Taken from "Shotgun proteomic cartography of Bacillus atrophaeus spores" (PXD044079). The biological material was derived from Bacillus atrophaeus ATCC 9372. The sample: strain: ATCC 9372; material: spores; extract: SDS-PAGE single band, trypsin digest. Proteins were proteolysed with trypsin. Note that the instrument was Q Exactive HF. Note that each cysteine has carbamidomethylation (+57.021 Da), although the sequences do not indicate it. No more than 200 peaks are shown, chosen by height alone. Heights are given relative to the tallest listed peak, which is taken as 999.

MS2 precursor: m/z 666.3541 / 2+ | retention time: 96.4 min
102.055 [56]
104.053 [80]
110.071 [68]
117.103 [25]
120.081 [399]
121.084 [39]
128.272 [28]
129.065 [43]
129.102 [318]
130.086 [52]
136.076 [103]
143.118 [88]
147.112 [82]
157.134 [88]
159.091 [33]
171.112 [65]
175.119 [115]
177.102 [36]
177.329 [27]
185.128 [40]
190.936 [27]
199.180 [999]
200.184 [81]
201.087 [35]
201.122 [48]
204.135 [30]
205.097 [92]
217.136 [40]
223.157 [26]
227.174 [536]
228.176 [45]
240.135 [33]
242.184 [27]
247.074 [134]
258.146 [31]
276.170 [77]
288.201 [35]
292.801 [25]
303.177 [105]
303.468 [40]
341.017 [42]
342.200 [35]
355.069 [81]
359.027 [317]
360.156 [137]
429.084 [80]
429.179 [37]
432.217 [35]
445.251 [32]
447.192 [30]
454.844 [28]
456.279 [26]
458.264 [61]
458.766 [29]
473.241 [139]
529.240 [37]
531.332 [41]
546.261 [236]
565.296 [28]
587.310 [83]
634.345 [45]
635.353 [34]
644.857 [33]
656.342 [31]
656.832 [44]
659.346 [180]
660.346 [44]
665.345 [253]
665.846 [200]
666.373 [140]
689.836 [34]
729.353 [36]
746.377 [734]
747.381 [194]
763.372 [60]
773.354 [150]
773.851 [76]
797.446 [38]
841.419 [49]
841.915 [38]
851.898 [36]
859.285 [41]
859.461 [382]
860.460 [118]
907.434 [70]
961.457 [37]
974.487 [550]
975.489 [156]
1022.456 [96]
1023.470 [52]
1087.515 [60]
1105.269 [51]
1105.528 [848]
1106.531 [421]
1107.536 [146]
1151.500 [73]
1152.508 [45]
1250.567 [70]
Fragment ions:
ion	m/z
a(2)+	199.18
y(10)+	1105.53
y(7)+	746.38
y(9)+	974.49
b(2)+	227.17
y(10)+ iso1	1106.53
y(8)+	859.46
y(5)+	546.26
y(7)+ iso1	747.38
y(6)+	659.35
y(9)+ iso1	975.49
y(10)+ iso2	1107.54
b(4)+	473.24
IMD internal	360.16
MD internal	247.07
y(8)+ iso1	860.46
y(1)+	175.12
y(3)+	303.18
a(2)+ iso1	200.18
M immonium	104.05
y(10)-H2O+	1087.52
E immonium	102.06
IS internal	201.12
b(2)+ iso1	228.18
y(6)+ iso1	660.35
GA internal	129.07
y(5)-NH3+	529.24
y(7)-NH3+	729.35
y(4)+	432.22
MDIS internal	447.19
Rank 1: LIMDISLNEGAR 99%
Mods: none
Theoretical neutral mass: 1330.6915 Da
Cleavages seen: 9 of 11
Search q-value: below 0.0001
Protein match: Positive regulator of sigma-B activity (BATR1942_04640, A0ABN3Z8H6)
Location: 187-198
Residues the ladder does not order: G10-A11